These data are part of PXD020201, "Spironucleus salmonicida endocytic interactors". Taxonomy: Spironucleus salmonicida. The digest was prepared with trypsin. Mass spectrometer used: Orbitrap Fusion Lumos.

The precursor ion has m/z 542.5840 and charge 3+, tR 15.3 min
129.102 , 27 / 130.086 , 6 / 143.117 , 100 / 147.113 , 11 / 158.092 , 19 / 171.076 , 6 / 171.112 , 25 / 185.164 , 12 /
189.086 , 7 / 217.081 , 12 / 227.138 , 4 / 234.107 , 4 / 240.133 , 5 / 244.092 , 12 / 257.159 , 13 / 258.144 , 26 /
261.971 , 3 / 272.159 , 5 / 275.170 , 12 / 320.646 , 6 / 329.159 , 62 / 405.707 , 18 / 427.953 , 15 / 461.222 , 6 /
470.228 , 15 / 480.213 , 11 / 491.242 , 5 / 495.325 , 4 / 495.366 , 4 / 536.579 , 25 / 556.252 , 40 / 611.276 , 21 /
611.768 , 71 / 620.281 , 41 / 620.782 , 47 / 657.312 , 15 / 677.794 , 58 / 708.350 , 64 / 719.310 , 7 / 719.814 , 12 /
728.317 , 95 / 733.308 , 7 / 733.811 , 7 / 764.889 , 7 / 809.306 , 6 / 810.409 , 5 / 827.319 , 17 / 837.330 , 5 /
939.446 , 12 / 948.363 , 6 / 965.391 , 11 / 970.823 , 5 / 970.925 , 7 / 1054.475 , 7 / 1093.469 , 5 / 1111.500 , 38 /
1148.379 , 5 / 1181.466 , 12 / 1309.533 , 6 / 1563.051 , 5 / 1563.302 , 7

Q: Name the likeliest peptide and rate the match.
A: GLTDQGDEYRSEQK 99%

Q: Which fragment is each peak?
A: [(143.117, "a2"), (728.317, "y12++"), (611.768, "b11++"), (677.794, "y11++"), (620.782, "y10++ 13C"), (620.281, "y10++"), (556.252, "y9++"), (1111.500, "y9"), (129.102, "y1-H2O"), (258.144, "y2-NH3"), (536.579, "parent-H2O+++"), (171.112, "b2"), (611.276, "y10-H2O++"), (405.707, "y6++"), (470.228, "y7++"), (257.159, "y2-H2O"), (275.170, "y2"), (217.081, "internal-TD"), (719.814, "y12-H2O++ 13C"), (939.446, "y7"), (244.092, "internal-DQ"), (147.113, "y1"), (1054.475, "y8"), (719.310, "y12-H2O++"), (189.086, "internal-TD-CO"), (130.086, "y1-NH3"), (461.222, "y7-H2O++"), (491.242, "y4"), (810.409, "y6"), (272.159, "b3")]